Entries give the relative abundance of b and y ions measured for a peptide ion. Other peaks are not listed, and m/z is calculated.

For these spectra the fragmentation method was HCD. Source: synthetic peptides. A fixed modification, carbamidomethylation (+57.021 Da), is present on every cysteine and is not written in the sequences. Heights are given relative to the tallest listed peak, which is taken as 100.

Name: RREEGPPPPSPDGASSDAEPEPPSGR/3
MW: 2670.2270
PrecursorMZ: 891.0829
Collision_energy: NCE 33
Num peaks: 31
175.119 71 y1
232.140 8 y2
313.210 6 b2
370.190 2 y7 2+
411.714 10 b7 2+
460.241 12 b8 2+
513.278 64 y5
552.283 10 b10 2+
571.295 5 b4
628.316 3 b5
658.323 100 b12 2+
686.834 4 b13 2+
722.352 5 b14 2+
739.373 27 y7
784.845 4 y16 2+
828.361 3 y17 2+
866.898 54 b17 2+
868.416 10 y8
902.416 3 b18 2+
925.414 6 y19 2+
939.453 30 y9
966.938 26 b19 2+
973.940 3 y20 2+
1079.985 49 b21 2+
1141.512 5 y11
1228.544 6 y12
1315.639 3 b12
1356.603 36 y14
1568.682 6 y16
1655.714 3 y17
1752.767 5 y18

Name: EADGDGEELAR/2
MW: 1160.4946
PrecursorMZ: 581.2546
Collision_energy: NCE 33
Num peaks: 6
175.119 100 y1
201.087 28 b2
246.156 4 y2
316.114 8 b3
488.283 65 y4
617.325 61 y5

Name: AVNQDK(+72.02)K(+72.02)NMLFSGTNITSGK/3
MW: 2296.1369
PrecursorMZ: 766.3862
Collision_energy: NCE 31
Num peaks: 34
147.113 33 y1
171.113 40 b2
204.134 11 y2
253.153 1 y5 2+
285.156 15 b3
291.166 28 y3
392.214 49 y4
413.214 15 b4
464.740 4 b7 2+
505.298 7 y5
506.259 1 y10 2+
521.762 31 b8 2+
528.241 10 b5
587.282 10 b9 2+
619.341 13 y6
643.824 1 b10 2+
685.343 3 y13 2+
717.358 2 b11 2+
720.389 14 y7
728.357 16 b6
777.410 67 y8
785.401 3 y14 2+
839.909 1 b14 2+
864.442 86 y9
885.459 3 y15 2+
928.473 20 b7
1011.511 100 y10
1042.516 18 b8
1124.595 20 y11
1173.557 20 b9
1255.635 3 y12
1286.641 1 b10
1369.678 1 y13
1433.709 1 b11

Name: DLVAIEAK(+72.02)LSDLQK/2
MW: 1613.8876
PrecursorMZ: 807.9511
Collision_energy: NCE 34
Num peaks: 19
147.113 25 y1
229.118 100 b2
275.171 11 y2
328.187 72 b3
388.255 15 y3
399.224 48 b4
503.282 28 y4
512.308 6 b5
590.314 39 y5
641.350 6 b6
703.398 29 y6
712.388 4 b7
903.515 27 y7
912.504 4 b8
974.552 35 y8
1103.594 58 y9
1216.678 31 y10
1287.715 33 y11
1386.784 3 y12

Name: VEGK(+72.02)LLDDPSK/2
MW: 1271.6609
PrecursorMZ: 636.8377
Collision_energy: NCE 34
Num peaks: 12
147.113 85 y1
229.118 43 b2
234.145 12 y2
331.198 100 y3
446.225 31 y4
486.256 15 b4
561.251 36 y5
674.336 42 y6
787.420 62 y7
987.536 9 y8
1044.557 80 y9
1173.600 16 y10

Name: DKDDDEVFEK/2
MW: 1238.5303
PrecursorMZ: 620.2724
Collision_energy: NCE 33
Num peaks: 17
147.113 53 y1
244.129 56 b2
276.155 28 y2
359.156 17 b3
423.224 51 y3
474.183 10 b4
522.292 18 y4
562.759 23 y9 2+
589.210 11 b5
651.335 15 y5
718.253 9 b6
766.362 13 y6
817.321 17 b7
881.389 28 y7
964.389 8 b8
996.416 100 y8
1093.432 6 b9

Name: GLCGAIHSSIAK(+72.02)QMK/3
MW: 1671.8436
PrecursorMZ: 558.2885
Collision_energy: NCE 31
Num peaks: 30
147.113 37 y1
171.113 90 b2
278.153 37 y2
303.668 3 y4 2+
339.186 5 y5 2+
355.176 2 b7 2+
388.165 18 b4
395.728 4 y6 2+
406.212 26 y3
442.208 4 b9 2+
459.202 12 b5
482.760 2 y8 2+
498.750 2 b10 2+
551.290 96 y9 2+
572.286 7 b6
606.328 39 y4
607.832 14 y10 2+
643.350 14 y11 2+
671.861 100 y12 2+
677.365 60 y5
698.356 1 b13 2+
751.876 1 y13 2+
763.876 3 b14 2+
790.449 21 y6
796.377 1 b8
877.481 30 y7
883.409 17 b9
964.513 87 y8
1101.572 40 y9
1214.656 10 y10

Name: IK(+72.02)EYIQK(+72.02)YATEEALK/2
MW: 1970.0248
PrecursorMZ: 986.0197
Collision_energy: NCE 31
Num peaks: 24
147.113 36 y1
260.197 12 y2
314.207 100 b2
331.234 20 y3
443.250 98 b3
460.277 7 y4
589.319 5 y5
605.821 4 b8 2+
606.313 52 b4
683.367 1 y11 2+
690.367 16 y6
719.397 4 b5
756.385 15 b11 2+
761.404 44 y7
820.906 13 b12 2+
847.456 2 b6
924.467 37 y8
1124.583 19 y9
1210.635 11 b8
1252.642 33 y10
1365.726 25 y11
1382.720 2 b10
1528.789 4 y12
1657.832 14 y13

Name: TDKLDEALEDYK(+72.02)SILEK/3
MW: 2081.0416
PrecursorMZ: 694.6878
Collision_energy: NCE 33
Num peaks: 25
147.113 45 y1
217.082 9 b2
276.155 32 y2
345.177 8 b3
351.669 3 b6 2+
387.187 13 b7 2+
389.239 53 y3
395.239 7 y6 2+
458.261 15 b4
476.771 11 y7 2+
502.324 27 y4
508.251 4 b9 2+
573.288 19 b5
589.356 91 y5
702.330 28 b6
773.368 100 b7
789.472 65 y6
886.452 31 b8
952.535 38 y7
1015.494 8 b9
1067.562 61 y8
1130.521 18 b10
1196.604 35 y9
1293.584 9 b11
1309.689 4 y10

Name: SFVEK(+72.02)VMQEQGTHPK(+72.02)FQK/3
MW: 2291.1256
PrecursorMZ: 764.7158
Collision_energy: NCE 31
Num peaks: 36
147.113 12 y1
235.108 100 b2
275.171 8 y2
332.171 1 b5 2+
334.176 21 b3
422.240 12 y3
428.737 1 y6 2+
463.219 12 b4
479.261 1 y7 2+
507.772 4 y8 2+
511.255 1 b8 2+
571.801 3 y9 2+
622.356 3 y4
636.323 8 y10 2+
663.335 6 b5
700.352 12 y11 2+
718.840 1 b12 2+
719.409 56 y5
762.403 4 b6
765.872 42 y12 2+
815.406 31 y13 2+
856.468 10 y6
893.444 1 b7
915.464 17 y14 2+
957.515 5 y7
979.986 16 y15 2+
1014.537 19 y8
1021.502 3 b8
1029.520 10 y16 2+
1073.517 1 b17 2+
1142.595 5 y9
1150.545 1 b9
1271.638 12 y10
1399.696 5 y11
1530.737 10 y12
1629.805 2 y13

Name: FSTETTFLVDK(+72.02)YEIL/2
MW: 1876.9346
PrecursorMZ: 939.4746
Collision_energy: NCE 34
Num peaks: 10
132.102 33 y1
235.108 15 b2
245.186 100 y2
465.198 15 b4
566.246 19 b5
667.293 20 b6
814.362 27 b7
927.446 27 b8
1026.514 17 b9
1141.541 26 b10

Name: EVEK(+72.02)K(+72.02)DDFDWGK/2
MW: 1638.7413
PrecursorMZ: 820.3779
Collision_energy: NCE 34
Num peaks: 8
147.113 3 y1
229.118 1 b2
358.161 2 b3
558.277 4 b4
652.309 96 y5
758.393 2 b5
767.336 81 y6
882.363 100 y7

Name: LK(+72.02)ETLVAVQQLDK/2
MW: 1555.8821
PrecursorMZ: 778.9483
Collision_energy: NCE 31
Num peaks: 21
147.113 43 y1
314.207 100 b2
375.224 7 y3
401.227 6 y7 2+
414.247 3 b7 2+
443.250 30 b3
450.761 2 y8 2+
463.781 3 b8 2+
503.282 9 y4
544.298 22 b4
631.341 23 y5
657.382 5 b5
722.406 4 y12 2+
730.409 15 y6
801.446 52 y7
827.487 1 b7
900.515 50 y8
926.556 1 b8
1013.599 5 y9
1114.647 22 y10
1243.689 33 y11

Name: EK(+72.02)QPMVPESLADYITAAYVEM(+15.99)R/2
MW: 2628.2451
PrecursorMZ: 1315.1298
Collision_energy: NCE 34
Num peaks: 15
175.119 45 y1
322.154 17 y2
330.166 100 b2
451.197 16 y3
458.225 84 b3
550.265 19 y4
784.366 15 y6
785.386 26 b6
923.451 15 b16 2+
956.451 29 y8
1232.598 22 y10
1418.662 15 y12
1618.778 9 y14
1844.874 44 y16
1845.894 38 b16